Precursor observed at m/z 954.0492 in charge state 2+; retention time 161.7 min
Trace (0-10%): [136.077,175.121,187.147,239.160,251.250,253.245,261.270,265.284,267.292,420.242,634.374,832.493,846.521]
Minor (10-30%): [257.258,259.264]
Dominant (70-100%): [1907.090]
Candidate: [TMTpro]-DLTLVNDQLLGFVR, probability 0.90
Modifications: a TMTpro tag on the N-terminus | Molecular formula: C80[13C]7H144N20[15N]2O25 | Monoisotopic mass: 1906.0849 Da | Backbone bonds with an ion: 5 of 13 | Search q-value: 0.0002 | Measured neutral mass: 1906.084 Da | Residues whose order the peaks leave open: L2-T3, L4-V5, N6-D7, Q8-V13
Marked peaks: y1 175.12, y7 832.49, b1 420.24, b3 634.37, b5 846.52, p 1907.09

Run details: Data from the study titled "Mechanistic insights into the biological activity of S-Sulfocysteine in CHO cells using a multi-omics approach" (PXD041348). In terms of species, the sample is from Cricetulus griseus. The sample: run type: fraction series; strain: CHO-K1 GS; material: cells; extract: tryptic peptides, high pH reversed-phase fraction; fraction: fraction 3. Enzymatic digestion was performed using trypsin. Acquisition was done on timsTOF Pro.